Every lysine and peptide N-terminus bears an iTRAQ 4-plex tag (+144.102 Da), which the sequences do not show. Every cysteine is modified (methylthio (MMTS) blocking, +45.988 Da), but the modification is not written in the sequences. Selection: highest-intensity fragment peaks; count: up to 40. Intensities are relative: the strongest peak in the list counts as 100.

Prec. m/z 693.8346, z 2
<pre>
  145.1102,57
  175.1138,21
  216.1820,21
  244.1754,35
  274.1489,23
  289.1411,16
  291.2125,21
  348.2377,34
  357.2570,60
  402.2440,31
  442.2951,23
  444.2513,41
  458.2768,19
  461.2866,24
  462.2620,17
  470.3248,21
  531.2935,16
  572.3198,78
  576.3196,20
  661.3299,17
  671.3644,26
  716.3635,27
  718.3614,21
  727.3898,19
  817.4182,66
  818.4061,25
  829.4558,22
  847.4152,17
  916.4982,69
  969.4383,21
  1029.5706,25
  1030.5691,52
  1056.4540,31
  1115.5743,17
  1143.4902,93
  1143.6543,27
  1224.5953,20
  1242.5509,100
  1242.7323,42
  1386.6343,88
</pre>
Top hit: VSSWNEFSMR, 99%
Modified residues: only the fixed ones
Chemical formula: C58[13C]3H91N16[15N]O18S
Mass error: +1.9 ppm
Bond coverage: 5 of 9
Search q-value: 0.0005
Precursor neutral mass: 1385.655 Da
Order not fixed by the main ion series: W4-N5, F7-R10
Interpreted peaks: tag ion 145.1102 | a(1) 216.1820 | b(1) 244.1754 | b(5) 718.3614 | b(6) 847.4152 | y(7) 969.4383 | y(8) 1056.4540 | y(9) 1143.4902

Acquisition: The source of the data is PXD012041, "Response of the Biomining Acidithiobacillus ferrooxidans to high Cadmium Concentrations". Sample origin: Acidithiobacillus ferrooxidans ATCC 53993. Conditions of this sample: strain: ATCC 53993; material: cells; itraq mix: control (114), adapted to 100 mM CdSO4 (115), 60 min shock in 75 mM CdSO4 (116). The protein sample was treated with trypsin for digestion. The instrument used was TripleTOF 5600.